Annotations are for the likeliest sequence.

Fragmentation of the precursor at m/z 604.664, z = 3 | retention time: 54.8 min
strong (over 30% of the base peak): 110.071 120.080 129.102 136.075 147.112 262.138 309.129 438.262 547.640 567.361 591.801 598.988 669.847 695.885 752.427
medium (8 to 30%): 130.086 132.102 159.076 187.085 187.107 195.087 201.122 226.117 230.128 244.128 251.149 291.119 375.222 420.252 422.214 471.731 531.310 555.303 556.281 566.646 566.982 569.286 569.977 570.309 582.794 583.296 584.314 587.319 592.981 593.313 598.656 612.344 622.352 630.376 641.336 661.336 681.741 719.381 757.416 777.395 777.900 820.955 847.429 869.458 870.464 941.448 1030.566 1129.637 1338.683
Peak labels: 147.112: y1, 262.138: y2, 375.222: y3, 531.310: y5, 630.376: y6, 622.352: y12^2+, 695.885: y13^2+, 752.427: y14^2+, 820.955: y15^2+, 547.640: y15^3+, 566.646: y16^3+, 309.129: b3, 422.214: b4, 569.286: b5, 556.281: b10^2+, 591.801: b11^2+, 641.336: b12^2+, 1338.683: b13, 669.847: b13^2+, 719.381: b14^2+, 129.102: y1-18, 130.086: y1-17, 244.128: y2-18, 291.119: b3-18, 582.794: b11-18^2+, 661.336: b13-17^2+, 598.656: precursor-18^3+, 598.988: precursor-17^3+, 159.076: AS internal, 195.087: GH internal, 251.149: HL internal, 110.071: immonium H, 120.080: immonium F, 566.982: y16^3+ isotope
Proposed peptides:
1) NGHLFIRDASAVGVIDK: 99%
PTMs: none; Chemical formula: C80H130N24O24; Calculated monoisotopic mass: 1810.9690 Da; Explained intensity: 68%; Bonds covered: 12 of 16; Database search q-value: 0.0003; Protein: Divergent protein kinase domain 2B (DIPK2B, Q9H7Y0); Position in protein: 302-318; Species: Homo sapiens; Measured neutral mass: 1810.970 Da; Stretches of unproven order: I6-S10

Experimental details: This sample is of Homo sapiens origin. Experimental condition: material: tumor tissue; clinical group: clear cell renal cell carcinoma; extract: HLA class II peptides (Tü39 and L243 immunoprecipitation). No protease was used to prepare these peptides. Acquisition details: instrument LTQ Orbitrap, fragmentation HCD.